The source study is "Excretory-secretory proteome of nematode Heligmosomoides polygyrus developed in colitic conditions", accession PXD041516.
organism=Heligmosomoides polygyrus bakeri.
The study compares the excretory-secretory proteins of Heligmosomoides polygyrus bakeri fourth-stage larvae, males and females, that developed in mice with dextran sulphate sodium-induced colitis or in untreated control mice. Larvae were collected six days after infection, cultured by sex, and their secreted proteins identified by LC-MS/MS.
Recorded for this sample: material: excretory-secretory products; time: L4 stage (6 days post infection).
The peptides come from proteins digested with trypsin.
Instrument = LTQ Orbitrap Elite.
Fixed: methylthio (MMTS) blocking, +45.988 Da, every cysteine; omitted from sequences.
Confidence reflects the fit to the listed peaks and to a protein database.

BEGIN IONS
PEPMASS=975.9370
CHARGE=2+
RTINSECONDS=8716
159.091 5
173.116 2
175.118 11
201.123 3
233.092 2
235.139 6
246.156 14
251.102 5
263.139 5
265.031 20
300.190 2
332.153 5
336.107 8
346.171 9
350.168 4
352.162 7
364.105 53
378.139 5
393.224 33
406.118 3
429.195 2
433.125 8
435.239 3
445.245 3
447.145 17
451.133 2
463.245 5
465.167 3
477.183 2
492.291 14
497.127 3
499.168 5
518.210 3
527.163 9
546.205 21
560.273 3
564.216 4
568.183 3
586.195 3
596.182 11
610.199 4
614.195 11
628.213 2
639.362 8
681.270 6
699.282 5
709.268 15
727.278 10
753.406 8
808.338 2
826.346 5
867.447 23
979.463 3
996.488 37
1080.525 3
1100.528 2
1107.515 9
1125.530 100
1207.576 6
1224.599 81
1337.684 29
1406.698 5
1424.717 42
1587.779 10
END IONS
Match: CDVYSLVEENNFVFAR
Confidence: very strong
Formula: C86H127N21O27S2
Precursor mass error: -2.9 ppm
Intensity explained: 74%
Backbone bonds with an ion: 14 of 15
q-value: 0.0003
Protein's organism: Heligmosomoides polygyrus
Observed mass: 1949.859 Da
Residues whose order the peaks leave open: C1-D2
Fragment annotation:
y9: 1125.530
y10: 1224.599
y12: 1424.717
y8: 996.488
y3: 393.224
y11: 1337.684
y7: 867.447
b2: 265.031
b6-H2O: 709.268
y2: 246.156
y4: 492.291
y1: 175.118
b5: 614.195
b5-H2O: 596.182
y13: 1587.779
b6: 727.278
b4: 527.163
y9-H2O: 1107.515
y6: 753.406
y5: 639.362
a3: 336.107
y10-NH3: 1207.576
a4: 499.168
internal YS: 251.102
y12-H2O: 1406.698
b7: 826.346
internal VY: 263.139
a6: 699.282
internal SL: 201.123
a5: 586.195
y8-NH3: 979.463
internal SLV: 300.190
b7-H2O: 808.338
internal YS-H2O: 233.092